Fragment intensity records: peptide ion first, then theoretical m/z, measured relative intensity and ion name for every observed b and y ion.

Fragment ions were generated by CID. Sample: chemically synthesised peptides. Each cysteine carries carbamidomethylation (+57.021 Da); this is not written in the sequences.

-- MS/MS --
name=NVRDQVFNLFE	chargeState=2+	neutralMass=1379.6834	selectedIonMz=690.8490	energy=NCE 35
Mass,I(rel),label
295.129,43,y2+
370.220,6,b3+
408.213,7,y3+
430.225,1,b7++
485.247,5,b4+
487.246,11,b8++
522.256,19,y4+
543.788,90,b9++
584.293,20,y9++
613.305,15,b5+
617.322,100,b10++
633.828,15,y10++
669.324,46,y5+
712.374,43,b6+
768.393,7,y6+
859.442,43,b7+
896.451,7,y7+
973.485,23,b8+
1011.478,5,y8+
1086.569,87,b9+
1167.579,10,y9+
1233.637,4,b10+

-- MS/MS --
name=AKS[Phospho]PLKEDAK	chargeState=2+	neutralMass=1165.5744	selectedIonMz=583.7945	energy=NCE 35
Mass,I(rel),label
200.139,53,b2+
218.150,70,y2+
295.661,2,y5++
333.177,10,y3+
352.203,1,y6++
353.188,3,b6++
367.138,11,b3+
400.729,4,y7++
417.710,2,b7++
462.219,24,y4+
464.190,3,b4+
475.223,3,b8++
484.228,17,y8++
510.742,36,b9++
548.276,14,y9++
577.275,3,b5+
590.314,6,y5+
703.398,3,y6+
705.370,16,b6+
800.451,84,y7+
834.412,6,b7+
949.439,100,b8+
967.450,24,y8+
1020.476,23,b9+

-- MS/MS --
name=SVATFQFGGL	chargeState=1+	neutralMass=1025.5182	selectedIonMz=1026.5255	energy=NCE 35
Mass,I(rel),label
359.193,6,b4+
393.213,7,y4+
506.261,9,b5+
521.272,63,y5+
634.320,50,b6+
668.340,48,y6+
769.388,72,y7+
781.388,100,b7+
838.409,52,b8+
840.425,100,y8+
895.431,70,b9+

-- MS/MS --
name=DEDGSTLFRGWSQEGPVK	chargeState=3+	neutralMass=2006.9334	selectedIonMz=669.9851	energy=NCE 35
Mass,I(rel),label
245.077,10,b2+
360.104,4,b3+
400.255,3,y4+
417.125,2,b4+
504.157,2,b5+
511.233,1,b9++
529.298,2,y5+
572.299,4,y10++
605.205,2,b6+
632.783,3,b11++
645.833,20,y11++
702.375,11,y12++
718.289,2,b7+
740.329,2,b13++
744.389,7,y7+
752.899,21,y13++
796.415,10,y14++
804.850,1,b14++
824.926,31,y15++
865.357,3,b8+
882.439,100,y16++
930.468,1,y8+
931.421,3,b17++
987.489,2,y9+

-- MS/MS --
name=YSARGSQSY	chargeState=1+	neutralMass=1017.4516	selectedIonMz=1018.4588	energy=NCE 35
Mass,I(rel),label
478.241,18,b4+
535.262,3,b5+
622.294,6,b6+
697.326,5,y6+
750.353,10,b7+
768.363,13,y7+
837.385,21,b8+
855.396,100,y8+

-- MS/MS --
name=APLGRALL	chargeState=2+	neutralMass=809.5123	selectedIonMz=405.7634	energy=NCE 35
Mass,I(rel),label
132.102,4,y1+
169.097,11,b2+
245.186,2,y2+
282.181,7,b3+
283.674,3,b6++
321.719,15,y6++
339.203,1,b4+
340.216,31,b7++
370.245,100,y7++
472.324,1,y4+
495.304,2,b5+
529.346,26,y5+
566.341,2,b6+
642.430,38,y6+
679.425,14,b7+
739.482,2,y7+

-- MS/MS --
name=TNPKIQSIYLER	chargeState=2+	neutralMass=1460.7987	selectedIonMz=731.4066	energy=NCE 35
Mass,I(rel),label
304.162,8,y2+
417.246,14,y3+
441.246,33,b4+
441.756,4,b8++
454.745,1,y7++
554.330,36,b5+
575.335,12,y9++
580.309,49,y4+
623.861,8,y10++
680.883,98,y11++
682.388,18,b6+
693.393,14,y5+
769.420,5,b7+
780.425,51,y6+
882.504,17,b8+
908.484,100,y7+
1021.568,68,y8+
1045.568,6,b9+
1158.652,5,b10+
1287.694,7,b11+

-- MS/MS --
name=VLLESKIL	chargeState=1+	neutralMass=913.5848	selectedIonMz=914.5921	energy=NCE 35
Mass,I(rel),label
326.244,2,b3+
373.281,2,y3+
455.286,7,b4+
460.313,4,y4+
542.318,7,b5+
589.356,2,y5+
670.413,23,b6+
702.440,3,y6+
783.497,100,b7+

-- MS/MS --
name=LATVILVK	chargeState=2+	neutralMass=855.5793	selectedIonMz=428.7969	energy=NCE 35
Mass,I(rel),label
147.113,4,y1+
185.128,37,b2+
246.181,3,y2+
286.176,5,b3+
336.736,5,y6++
359.265,3,y3+
385.245,3,b4+
472.349,7,y4+
498.329,2,b5+
571.418,8,y5+
611.413,4,b6+
672.465,100,y6+
710.481,4,b7+
743.503,6,y7+